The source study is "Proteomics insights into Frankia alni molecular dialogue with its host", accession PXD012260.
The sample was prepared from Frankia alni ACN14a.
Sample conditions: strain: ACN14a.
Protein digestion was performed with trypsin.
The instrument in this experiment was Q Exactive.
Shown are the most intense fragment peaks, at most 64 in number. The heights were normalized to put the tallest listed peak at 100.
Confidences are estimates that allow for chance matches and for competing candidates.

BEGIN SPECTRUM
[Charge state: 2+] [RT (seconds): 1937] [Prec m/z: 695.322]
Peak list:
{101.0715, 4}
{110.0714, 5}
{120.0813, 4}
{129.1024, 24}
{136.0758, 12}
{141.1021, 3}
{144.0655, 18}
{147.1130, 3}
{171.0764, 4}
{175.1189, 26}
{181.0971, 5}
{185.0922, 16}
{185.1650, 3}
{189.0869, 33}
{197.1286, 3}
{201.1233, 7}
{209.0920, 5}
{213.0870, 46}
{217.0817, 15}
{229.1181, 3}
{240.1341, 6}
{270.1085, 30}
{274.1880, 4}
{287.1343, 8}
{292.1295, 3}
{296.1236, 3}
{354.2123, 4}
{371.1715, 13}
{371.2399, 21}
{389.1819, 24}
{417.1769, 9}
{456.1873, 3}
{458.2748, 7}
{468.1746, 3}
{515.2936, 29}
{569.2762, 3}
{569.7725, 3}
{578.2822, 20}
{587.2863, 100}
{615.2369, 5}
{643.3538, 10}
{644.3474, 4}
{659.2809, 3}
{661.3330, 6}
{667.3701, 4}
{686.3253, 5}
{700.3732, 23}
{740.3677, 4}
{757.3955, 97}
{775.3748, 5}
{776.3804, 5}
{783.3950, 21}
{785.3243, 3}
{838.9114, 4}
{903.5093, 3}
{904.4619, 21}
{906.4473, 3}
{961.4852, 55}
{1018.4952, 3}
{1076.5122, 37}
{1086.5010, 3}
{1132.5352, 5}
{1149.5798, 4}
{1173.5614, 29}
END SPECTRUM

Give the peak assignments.
175.1189: y1 +R, 274.1880: y2 +V, 371.2399: y3 +P, 458.2748: y4 +S, 515.2936: y5 +G, 643.3538: y6 +Q, 700.3732: y7 +G, 757.3955: y8 +G, 904.4619: y9 +F, 961.4852: y10 +G, 1076.5122: y11 +D, 1173.5614: y12 +P, 587.2863: y12(2+), 217.0817: b2 +DT, 354.2123: y3-NH3, 740.3677: y8-NH3, 578.2822: y12-H2O(2+), 296.1236: b3-H2O, 468.1746: b5-H2O, 615.2369: b6-H2O, 189.0869: a2, 185.0922: internal-SP, 197.1286: internal-PV, 213.0870: internal-PD, 270.1085: internal-PDG, 417.1769: internal-PDGF, 101.0715: imm. Q, 120.0813: imm. F

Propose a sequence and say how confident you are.
DTPDGFGGQGSPVR
Assignment confidence: 99%